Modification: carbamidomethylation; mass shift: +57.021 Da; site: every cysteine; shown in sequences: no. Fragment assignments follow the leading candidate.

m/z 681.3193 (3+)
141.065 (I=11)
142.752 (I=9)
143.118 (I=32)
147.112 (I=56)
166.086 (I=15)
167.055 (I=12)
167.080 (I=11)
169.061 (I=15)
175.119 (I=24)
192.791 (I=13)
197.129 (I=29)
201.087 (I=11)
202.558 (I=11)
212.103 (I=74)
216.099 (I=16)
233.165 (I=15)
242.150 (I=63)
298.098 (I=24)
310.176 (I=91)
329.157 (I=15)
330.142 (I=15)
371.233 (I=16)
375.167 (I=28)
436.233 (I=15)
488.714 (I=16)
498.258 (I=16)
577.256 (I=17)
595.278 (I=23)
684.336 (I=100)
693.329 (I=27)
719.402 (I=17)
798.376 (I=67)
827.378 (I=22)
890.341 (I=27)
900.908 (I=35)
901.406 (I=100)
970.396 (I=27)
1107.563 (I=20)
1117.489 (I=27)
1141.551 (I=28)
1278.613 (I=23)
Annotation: y1 +K = 147.112; y2 +Y = 310.176; y5 +PNY = 684.336; y6 +N = 798.376; y9 +TEI = 1141.551; y10 +H = 1278.613; y13++ +SQC = 827.378; y14++ +F = 900.908; b3 +AGI = 242.150; b8 = 901.406; int. NP = 212.103; int. SQ = 216.099; int. CH = 298.098; int. PNY = 375.167
Peptide call: AGIFSQCHTEINPNYYK 99%
Modified residues: only the fixed ones
Molecular formula: C91H132N24O28S
Calculated monoisotopic mass: 2040.9364 Da
Mass error: -0.1 ppm
Share of listed intensity explained: 60%
Cleavages seen: 8 of 16
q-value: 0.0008
Residues the ladder does not order: A1-I3, S5-C7, T9-I11, P13-Y15

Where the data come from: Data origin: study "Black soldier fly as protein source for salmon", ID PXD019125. This sample is of Salmo salar origin. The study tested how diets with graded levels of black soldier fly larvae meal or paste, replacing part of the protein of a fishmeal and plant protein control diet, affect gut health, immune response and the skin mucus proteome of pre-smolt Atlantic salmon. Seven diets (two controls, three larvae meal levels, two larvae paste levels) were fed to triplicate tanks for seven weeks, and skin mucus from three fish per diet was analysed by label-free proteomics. Sample details: material: skin mucus; time: 7 weeks of feeding. The peptides result from digestion with trypsin. Instrument: Q Exactive (fragmentation by HCD).